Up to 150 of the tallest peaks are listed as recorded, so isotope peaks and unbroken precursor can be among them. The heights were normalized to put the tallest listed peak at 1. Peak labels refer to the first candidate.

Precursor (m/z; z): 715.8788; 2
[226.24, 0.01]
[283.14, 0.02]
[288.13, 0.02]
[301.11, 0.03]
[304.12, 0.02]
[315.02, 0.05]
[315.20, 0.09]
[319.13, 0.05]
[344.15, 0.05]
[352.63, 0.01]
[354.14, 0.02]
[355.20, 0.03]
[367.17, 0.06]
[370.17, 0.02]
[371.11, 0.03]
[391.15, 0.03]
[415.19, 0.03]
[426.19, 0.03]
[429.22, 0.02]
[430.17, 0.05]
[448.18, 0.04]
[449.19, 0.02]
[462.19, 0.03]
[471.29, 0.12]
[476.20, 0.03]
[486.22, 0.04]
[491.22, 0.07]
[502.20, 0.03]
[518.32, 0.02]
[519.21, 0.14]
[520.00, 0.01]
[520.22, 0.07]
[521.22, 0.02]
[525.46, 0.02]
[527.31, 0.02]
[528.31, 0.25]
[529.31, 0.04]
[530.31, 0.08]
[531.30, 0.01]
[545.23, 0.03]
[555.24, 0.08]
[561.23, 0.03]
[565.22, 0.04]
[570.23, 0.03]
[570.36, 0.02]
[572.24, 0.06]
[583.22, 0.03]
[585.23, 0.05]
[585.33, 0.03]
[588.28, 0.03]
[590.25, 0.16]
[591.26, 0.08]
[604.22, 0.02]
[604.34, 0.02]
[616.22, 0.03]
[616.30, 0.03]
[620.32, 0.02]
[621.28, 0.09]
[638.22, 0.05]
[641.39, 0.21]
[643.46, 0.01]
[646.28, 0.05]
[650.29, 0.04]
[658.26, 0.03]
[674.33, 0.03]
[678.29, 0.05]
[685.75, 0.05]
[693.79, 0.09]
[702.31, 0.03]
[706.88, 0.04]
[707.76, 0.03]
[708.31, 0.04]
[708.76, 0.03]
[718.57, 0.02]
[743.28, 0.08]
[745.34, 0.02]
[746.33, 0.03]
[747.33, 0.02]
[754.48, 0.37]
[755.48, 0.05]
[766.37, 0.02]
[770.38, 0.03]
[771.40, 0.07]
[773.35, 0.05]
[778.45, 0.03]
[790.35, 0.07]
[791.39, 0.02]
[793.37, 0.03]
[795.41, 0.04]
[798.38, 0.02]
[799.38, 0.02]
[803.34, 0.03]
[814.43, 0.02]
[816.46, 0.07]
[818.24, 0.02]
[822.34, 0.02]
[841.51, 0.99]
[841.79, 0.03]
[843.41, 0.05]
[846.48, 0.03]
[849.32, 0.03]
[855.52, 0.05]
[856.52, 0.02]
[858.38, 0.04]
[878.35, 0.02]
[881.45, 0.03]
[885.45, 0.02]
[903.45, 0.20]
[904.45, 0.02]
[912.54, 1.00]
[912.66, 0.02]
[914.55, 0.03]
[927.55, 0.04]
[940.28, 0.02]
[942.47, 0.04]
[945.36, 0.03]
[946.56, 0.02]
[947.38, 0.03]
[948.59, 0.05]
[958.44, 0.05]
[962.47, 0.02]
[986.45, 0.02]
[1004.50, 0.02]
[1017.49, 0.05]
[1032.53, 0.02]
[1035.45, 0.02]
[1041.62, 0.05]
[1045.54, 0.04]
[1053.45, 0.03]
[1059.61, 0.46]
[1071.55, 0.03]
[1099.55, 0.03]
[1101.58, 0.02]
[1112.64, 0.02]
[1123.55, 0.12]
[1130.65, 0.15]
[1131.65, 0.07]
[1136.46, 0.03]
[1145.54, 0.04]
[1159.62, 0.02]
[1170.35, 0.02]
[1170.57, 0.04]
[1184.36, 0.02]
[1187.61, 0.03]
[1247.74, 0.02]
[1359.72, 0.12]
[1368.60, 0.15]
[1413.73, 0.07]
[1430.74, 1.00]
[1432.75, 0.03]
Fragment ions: {"315.20": "y3 +APK", "471.29": "y5 +GV", "528.31": "y6 +G", "641.39": "y7 +L", "754.48": "y8 +L", "841.51": "y9 +S", "912.54": "y10 +A", "1059.61": "y11 +F", "530.31": "y11++", "1130.65": "y12 +A", "1359.72": "y15 +GGD", "519.21": "b6", "590.25": "b7 +A", "903.45": "b10 +SLL", "1017.49": "b12 +GG", "1187.61": "b14 +VA", "1041.62": "y11-H2O", "1112.64": "y12-H2O", "354.14": "b5-H2O", "572.24": "b7-H2O", "885.45": "b10-H2O", "942.47": "b11-H2O", "491.22": "a6", "706.88": "parent-H2O++", "529.31": "y6 isotope", "755.48": "y8 isotope", "904.45": "b10 isotope", "1131.65": "y12 isotope"}
Assignment: AGGDAFASLLGGVAPK [0.99]
Mods: none | Chemical formula: C64H103N17O20 | Monoisotopic mass: 1429.7565 Da | Explained intensity: 48% | Bond coverage: 12 of 15 | Source protein: ENTH domain-containing protein (PDIGIT_LOCUS7865, A0A9W4UGW8) | Position in protein: 447-462 | Taxon: Periconia digitata | Observed mass: 1429.743 Da | Residues the ladder does not order: G2-D4, P15-K16

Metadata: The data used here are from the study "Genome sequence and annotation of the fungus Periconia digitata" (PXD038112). Source species: Periconia digitata. The sample: strain: Y3 (CNCM I-4278); material: mycelium. Peptides were generated by digestion with trypsin. MS/MS acquired on timsTOF Pro.